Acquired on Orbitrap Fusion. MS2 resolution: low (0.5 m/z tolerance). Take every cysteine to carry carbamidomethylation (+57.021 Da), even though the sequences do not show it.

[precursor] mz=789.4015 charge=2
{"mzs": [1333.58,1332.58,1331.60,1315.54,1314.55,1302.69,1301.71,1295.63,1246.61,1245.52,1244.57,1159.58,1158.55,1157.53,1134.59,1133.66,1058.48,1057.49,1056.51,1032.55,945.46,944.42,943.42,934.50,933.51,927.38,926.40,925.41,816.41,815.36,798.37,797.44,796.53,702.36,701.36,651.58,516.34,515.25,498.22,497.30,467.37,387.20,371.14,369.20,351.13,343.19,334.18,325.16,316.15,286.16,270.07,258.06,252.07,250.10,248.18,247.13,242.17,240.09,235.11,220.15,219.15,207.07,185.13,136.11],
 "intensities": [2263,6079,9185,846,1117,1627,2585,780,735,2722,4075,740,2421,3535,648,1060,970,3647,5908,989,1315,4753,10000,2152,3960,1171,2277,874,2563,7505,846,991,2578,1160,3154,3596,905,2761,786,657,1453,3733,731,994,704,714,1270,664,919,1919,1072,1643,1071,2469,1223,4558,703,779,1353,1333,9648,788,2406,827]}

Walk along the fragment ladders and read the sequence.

Converting the precursor at m/z 789.4015 (2+) to neutral mass gives 1576.788 Da.

The y ladder begins at 19.018 (water plus a proton) and is read from the C-terminus:
y 185.13: +166.11 = a gap, left open
y 286.16: +101.03 = T
y 387.20: +101.04 = T
y 515.25: +128.05 = K/Q
y 701.36: +186.11 = W
y 815.36: +114.00 = N
y 943.42: +128.06 = K/Q
y 1056.51: +113.09 = L/I
y 1157.53: +101.02 = T
y 1244.57: +87.04 = S
y 1331.60: +87.03 = S
Between the last y ion and the whole peptide (MH+): 246.20 = possibly D + M, or F + V, or M(+15.99) + V

b series, N-terminal end first, starting from the mass of a proton (1.007):
b2 247.13: +246.12 = possibly D + M, or F + V, or M(+15.99) + V
b3 334.18: +87.05 = S

From these steps alone: [246.12 Da]SSTL(K/Q)NW(K/Q)TT[166.11 Da]. L is written for L/I.

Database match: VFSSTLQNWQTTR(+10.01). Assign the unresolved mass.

The gap of 246.12 is VF, calculated 246.137.
The gap of 166.11 is R(+10.01), calculated 166.109.
Peptide mass: 1576.787 Da (calculated).

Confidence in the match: very high, 99%
Fragment ions: 185.13 (y1) | 219.15 (a2) | 247.13 (b2) | 286.16 (y2) | 316.15 (b3-H2O) | 334.18 (b3) | 369.20 (y3-H2O) | 387.20 (y3) | 497.30 (y4-H2O) | 498.22 (y4-NH3) | 515.25 (y4) | 516.34 (y4 isotope) | 701.36 (y5) | 702.36 (y5 isotope) | 815.36 (y6) | 816.41 (y6 isotope) | 925.41 (y7-H2O) | 926.40 (y7-NH3) | 927.38 (y7-NH3 isotope) | 943.42 (y7) | 944.42 (y7 isotope) | 1056.51 (y8) | 1057.49 (y8 isotope) | 1157.53 (y9) | 1158.55 (y9 isotope) | 1244.57 (y10) | 1245.52 (y10 isotope) | 1314.55 (y11-NH3) | 1315.54 (y11-NH3 isotope) | 1331.60 (y11) | 1332.58 (y11 isotope)